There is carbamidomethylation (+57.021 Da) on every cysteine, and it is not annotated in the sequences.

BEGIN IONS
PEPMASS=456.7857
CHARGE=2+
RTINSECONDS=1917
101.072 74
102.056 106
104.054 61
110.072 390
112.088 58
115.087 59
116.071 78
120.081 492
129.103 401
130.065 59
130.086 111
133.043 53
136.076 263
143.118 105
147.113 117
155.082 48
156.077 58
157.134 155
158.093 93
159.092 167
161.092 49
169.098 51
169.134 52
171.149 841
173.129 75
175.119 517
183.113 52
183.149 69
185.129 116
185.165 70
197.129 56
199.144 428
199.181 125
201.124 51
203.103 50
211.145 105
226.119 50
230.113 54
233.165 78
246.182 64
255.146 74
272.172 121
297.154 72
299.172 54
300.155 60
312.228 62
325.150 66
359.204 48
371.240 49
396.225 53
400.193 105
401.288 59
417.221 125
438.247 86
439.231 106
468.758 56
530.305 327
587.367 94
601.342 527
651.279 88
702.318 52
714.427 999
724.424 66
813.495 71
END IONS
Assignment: VVLALNQR
Est. probability: 0.99
Elemental formula: C40H73N13O11; Theoretical neutral mass: 911.5553 Da; Explained intensity: 49%; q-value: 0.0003; Neutral mass: 911.557 Da; Order not fixed by the main ion series: N6-Q7
What each peak is:
101.07: imm. Q
112.09: imm. R-17
157.13: internal LA-28
158.09: y_1-17
171.15: a_2
175.12: y_1
185.13: internal LA
199.14: b_2
299.17: internal ALN
312.23: b_3
400.19: y_3-17
417.22: y_3
530.31: y_4
601.34: y_5
714.43: y_6
813.50: y_7

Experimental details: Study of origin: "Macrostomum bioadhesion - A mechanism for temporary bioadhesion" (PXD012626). The sample derives from Macrostomum lignano. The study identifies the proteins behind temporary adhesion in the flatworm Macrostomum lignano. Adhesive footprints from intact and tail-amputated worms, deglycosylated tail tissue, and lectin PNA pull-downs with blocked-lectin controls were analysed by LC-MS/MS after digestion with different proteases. Sample details: strain: DV1; material: tail tissue; extract: deglycosylated. The proteins underwent trypsin digestion. Acquired on Q Exactive with HCD.